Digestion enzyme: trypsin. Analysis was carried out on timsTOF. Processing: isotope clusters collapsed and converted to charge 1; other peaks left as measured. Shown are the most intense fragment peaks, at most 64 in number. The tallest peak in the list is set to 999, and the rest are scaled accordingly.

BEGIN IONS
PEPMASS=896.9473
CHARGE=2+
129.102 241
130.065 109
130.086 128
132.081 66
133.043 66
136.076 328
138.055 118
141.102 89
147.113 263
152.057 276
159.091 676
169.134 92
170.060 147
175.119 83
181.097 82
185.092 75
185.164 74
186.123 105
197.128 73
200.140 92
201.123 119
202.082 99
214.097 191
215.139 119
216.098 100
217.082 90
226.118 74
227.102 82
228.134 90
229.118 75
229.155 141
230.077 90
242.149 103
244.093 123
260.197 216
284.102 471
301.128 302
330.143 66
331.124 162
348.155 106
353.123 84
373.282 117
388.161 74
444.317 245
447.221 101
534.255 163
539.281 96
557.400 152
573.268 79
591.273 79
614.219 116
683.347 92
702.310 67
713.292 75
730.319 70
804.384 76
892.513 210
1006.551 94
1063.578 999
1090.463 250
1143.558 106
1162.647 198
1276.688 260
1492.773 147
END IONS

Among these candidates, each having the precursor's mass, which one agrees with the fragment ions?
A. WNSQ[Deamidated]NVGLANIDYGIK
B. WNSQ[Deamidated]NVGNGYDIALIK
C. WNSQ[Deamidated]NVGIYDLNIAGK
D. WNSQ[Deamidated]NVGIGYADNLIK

WNSQ[Deamidated]NVGNGYDIALIK, listed as B.

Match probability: 98%
Matched peaks: y1-H2O+ 129.102, y1-NH3+ 130.086, imm. Y 136.076, y1+ 147.113, imm. W 159.091, int. DI-CO 201.123, int. NS 202.082, int. Q[Deamidated]N-CO 216.098, int. SQ[Deamidated] 217.082, int. DI 229.118, int. Q[Deamidated]N 244.093, y2+ 260.197, b2-NH3+ 284.102, b2+ 301.128, int. NSQ[Deamidated] 331.124, y3+ 373.282, b3+ 388.161, y4+ 444.317, y5+ 557.400, b5-NH3+ 614.219, b6-NH3+ 713.292, b6+ 730.319, y8+ 892.513, y9+ 1006.551, y10+ 1063.578, y11+ 1162.647, y12+ 1276.688, y14+ 1492.773